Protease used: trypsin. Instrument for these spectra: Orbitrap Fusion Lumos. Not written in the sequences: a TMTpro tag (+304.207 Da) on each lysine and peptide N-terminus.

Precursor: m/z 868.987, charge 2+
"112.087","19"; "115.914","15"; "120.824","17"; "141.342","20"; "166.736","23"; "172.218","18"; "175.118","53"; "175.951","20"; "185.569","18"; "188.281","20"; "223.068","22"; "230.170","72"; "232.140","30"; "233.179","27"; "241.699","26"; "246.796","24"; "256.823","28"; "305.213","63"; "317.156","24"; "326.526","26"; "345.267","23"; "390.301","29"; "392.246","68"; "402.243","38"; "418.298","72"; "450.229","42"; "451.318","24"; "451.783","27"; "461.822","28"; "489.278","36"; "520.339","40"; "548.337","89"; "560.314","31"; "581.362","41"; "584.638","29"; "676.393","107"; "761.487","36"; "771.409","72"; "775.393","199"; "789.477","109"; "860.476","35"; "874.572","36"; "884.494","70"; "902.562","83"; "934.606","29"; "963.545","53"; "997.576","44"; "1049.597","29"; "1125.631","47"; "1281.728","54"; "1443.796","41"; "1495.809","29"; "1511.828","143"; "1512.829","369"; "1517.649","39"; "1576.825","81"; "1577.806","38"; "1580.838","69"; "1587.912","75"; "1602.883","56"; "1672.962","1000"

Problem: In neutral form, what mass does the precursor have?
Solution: The value is 1735.959 Da, the product of (m/z − 1.00728) and 2.

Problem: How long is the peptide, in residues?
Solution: The peptide has 14 residues.

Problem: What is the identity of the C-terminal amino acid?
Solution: The residue is arginine (R).

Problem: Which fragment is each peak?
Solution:
| m/z | ion |
|---|---|
| 175.118 | y1 +R |
| 232.140 | y2 +G |
| 402.243 | y4 +GL |
| 489.278 | y5 +S |
| 560.314 | y6 +A |
| 392.246 | b1 +S |
| 548.337 | b3 +GV |
| 676.393 | b4 +Q |
| 789.477 | b5 +I |
| 902.562 | b6 +L |
| 1049.597 | b7 +M[Oxidation] |
| 771.409 | y8-CH4SO |
| 884.494 | y9-CH4SO |
| 997.576 | y10-CH4SO |
| 1125.631 | y11-CH4SO |
| 1281.728 | y13-CH4SO |
| 520.339 | a3 |
| 761.487 | a5 |
| 874.572 | a6 |
| 860.476 | precursor-NH3++ |
| 112.087 | immonium R-NH3 |
| 305.213 | intact tag |

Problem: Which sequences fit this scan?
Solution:
  SGVQILM[Oxidation]QASGLGR, probability 99%

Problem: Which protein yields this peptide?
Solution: Solute carrier family 12 member 3 (Slc12a3, P59158), residues 717 to 730.

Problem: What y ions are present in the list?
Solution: y1, y2, y4, y5 and y6.

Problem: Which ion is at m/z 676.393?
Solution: m/z 676.393, ion b4, the first 4 residues (SGVQ), charge 1+.